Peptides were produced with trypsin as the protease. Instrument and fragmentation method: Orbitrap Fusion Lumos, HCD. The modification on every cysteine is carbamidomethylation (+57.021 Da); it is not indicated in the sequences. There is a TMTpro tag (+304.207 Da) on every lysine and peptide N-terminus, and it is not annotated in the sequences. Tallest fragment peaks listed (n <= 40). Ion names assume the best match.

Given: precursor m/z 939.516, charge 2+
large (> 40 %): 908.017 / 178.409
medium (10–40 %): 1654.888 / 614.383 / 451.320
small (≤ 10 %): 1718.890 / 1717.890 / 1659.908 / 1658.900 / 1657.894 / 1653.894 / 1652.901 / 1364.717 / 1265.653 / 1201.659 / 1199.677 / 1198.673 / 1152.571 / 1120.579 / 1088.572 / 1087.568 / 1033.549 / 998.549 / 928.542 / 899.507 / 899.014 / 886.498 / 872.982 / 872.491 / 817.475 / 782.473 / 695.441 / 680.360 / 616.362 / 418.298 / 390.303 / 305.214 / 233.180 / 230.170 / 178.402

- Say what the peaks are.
  y1 = 451.32, y2 = 614.38, b1 = 418.30, y5 = 928.54, intact tag = 305.21, y8 M+1 = 1199.68, b3-CH4SO = 616.36, b6-CH4SO = 886.50, y8 = 1198.67, a1 = 390.30, b8-CH4SO M+1 = 1088.57, b3 = 680.36, b8-CH4SO = 1087.57

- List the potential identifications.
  {"LM[Oxidation]DGNVSNIYK": "99%"}

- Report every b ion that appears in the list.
  b1 and b3.

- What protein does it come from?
  Cytoplasmic FMR1-interacting protein 2 (CYFIP2, Q96F07), residues 273 to 283.